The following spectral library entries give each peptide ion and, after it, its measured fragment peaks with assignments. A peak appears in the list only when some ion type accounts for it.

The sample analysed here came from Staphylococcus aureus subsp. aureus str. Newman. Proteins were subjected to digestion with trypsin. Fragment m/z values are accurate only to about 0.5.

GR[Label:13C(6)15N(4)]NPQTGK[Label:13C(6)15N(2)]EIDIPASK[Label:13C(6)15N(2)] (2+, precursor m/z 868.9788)
313.2   3 "y3";
338.3   2 "b3";
392.3   5 "y4-18";
410.3   39 "y4";
505.3   9 "y5-18";
523.3   30 "y5";
524.5   2 "y5 13C";
563.4   6 "b5";
638.4   6 "y6";
664.3   12 "b6";
712.9   4 "b13^2+";
721.5   3 "b7";
751.5   7 "y7";
791.9   9 "b15^2+";
857.6   9 "b8";
859.9   13 "precursor-18^2+";
880.6   2 "y8";
968.7   3 "b9-18";
986.7   9 "b9";
1016.6   2 "y9";
1099.6   11 "b10";
1214.7   100 "b11";
1215.7   17 "b11 13C";
1327.9   82 "b12";
1328.8   15 "b12 13C";
1400.0   5 "y13"
Posterior probability: 99%

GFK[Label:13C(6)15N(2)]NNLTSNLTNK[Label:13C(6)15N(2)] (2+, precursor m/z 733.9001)
269.2   5 "y2";
370.2   11 "y3";
438.3   6 "b4-17";
455.2   10 "b4";
483.4   10 "y4";
597.3   12 "y5";
623.1   17 "y11-18^2+";
631.9   75 "y11^2+";
682.4   24 "b6";
684.4   38 "y6";
724.7   100 "precursor-18^2+";
783.6   9 "b7";
785.5   52 "y7";
786.5   11 "y7 13C";
870.6   5 "b8";
880.6   5 "y8-18";
898.7   20 "y8";
966.5   7 "b9-18";
984.6   8 "b9";
995.6   5 "y9-17";
1012.7   26 "y9";
1013.6   5 "y9 13C";
1080.7   6 "b10-17";
1097.7   13 "b10";
1109.7   8 "y10-17";
1126.7   64 "y10";
1127.8   14 "y10 13C";
1198.8   8 "b11";
1312.8   7 "b12"
Posterior probability: 99%

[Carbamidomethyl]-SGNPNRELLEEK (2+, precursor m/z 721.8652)
276.1   16 "y2";
387.2   26 "y3-18";
405.2   10 "y3";
406.8   7 "b7^2+";
518.3   14 "y4";
564.5   17 "y9^2+";
621.5   14 "y10^2+";
631.4   18 "y5";
712.7   80 "precursor-18^2+";
812.4   24 "b7";
897.6   7 "a8";
916.7   24 "y7";
917.6   6 "y7 13C";
925.6   40 "b8";
926.7   9 "b8 13C";
1010.7   7 "a9";
1038.6   62 "b9";
1039.7   15 "b9 13C";
1127.7   22 "y9";
1167.7   100 "b10";
1168.7   28 "b10 13C";
1296.8   38 "b11";
1297.8   18 "b11 13C"
Posterior probability: 90%

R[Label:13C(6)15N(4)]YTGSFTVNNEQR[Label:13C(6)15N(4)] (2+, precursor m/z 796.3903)
313.1   15 "b2-17 or y2";
470.4   2 "b4-18";
556.4   3 "y4";
575.5   2 "b5";
652.3   3 "y5-18";
670.3   2 "y5";
722.5   4 "b6";
769.5   7 "y6";
787.5   100 "precursor-18^2+";
870.4   3 "y7";
894.6   4 "a8";
904.5   3 "b8-18";
922.5   12 "b8";
923.6   3 "b8 13C";
1018.7   3 "b9-18";
1036.7   7 "b9";
1150.6   5 "b10";
1151.7   3 "b10 13C";
1161.8   5 "y10";
1245.7   3 "y11-17";
1251.7   4 "a11";
1261.6   4 "b11-18";
1262.7   12 "y11";
1263.7   4 "y11 13C";
1279.7   20 "b11";
1280.7   10 "b11 13C";
1425.7   10 "y12";
1426.7   5 "y12 13C"
Posterior probability: 99%